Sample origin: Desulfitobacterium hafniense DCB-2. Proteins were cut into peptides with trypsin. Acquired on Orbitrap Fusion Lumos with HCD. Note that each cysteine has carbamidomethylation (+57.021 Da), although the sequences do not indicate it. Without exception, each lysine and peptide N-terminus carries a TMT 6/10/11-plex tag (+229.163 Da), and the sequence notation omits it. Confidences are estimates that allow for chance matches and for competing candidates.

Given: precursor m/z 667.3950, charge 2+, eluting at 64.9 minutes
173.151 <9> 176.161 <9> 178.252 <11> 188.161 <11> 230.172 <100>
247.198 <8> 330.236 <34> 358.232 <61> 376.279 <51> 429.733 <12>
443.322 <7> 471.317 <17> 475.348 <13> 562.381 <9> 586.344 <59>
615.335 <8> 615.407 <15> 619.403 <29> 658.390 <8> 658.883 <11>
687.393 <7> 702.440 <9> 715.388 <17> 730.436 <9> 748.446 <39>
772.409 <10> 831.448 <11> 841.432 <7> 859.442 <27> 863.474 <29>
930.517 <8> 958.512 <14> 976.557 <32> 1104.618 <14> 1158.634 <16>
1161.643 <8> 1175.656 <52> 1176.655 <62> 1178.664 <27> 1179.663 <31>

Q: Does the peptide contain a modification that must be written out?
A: The answer is no.

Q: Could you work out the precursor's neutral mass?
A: (m/z − 1.00728) × 2 = 1332.775 Da.

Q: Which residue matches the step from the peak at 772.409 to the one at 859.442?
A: The difference is 87.033, which corresponds to serine (S), residue mass 87.032.

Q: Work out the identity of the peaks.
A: 376.28 [y1] | 475.35 [y2] | 562.38 [y3] | 619.40 [y4] | 748.45 [y5] | 863.47 [y6] | 976.56 [y7] | 358.23 [b1] | 471.32 [b2] | 586.34 [b3] | 715.39 [b4] | 772.41 [b5] | 859.44 [b6] | 958.51 [b7] | 730.44 [y5-H2O] | 841.43 [b6-H2O] | 330.24 [a1] | 443.32 [a2] | 687.39 [a4] | 831.45 [a6] | 930.52 [a7] | 658.39 [precursor-H2O^2] | 658.88 [precursor-NH3^2] | 230.17 [tag ion]

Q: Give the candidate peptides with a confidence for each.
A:
- QLDEGSVK, confident

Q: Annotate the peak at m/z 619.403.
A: The ion y4 accounts for m/z 619.403: the last 4 residues (GSVK), charge 1+.

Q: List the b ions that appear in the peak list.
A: b1, b2, b3, b4, b5, b6 and b7.

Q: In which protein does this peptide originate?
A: ATPase AAA-type core domain-containing protein (Dhaf_4680, B8FXS6), residues 249 to 256.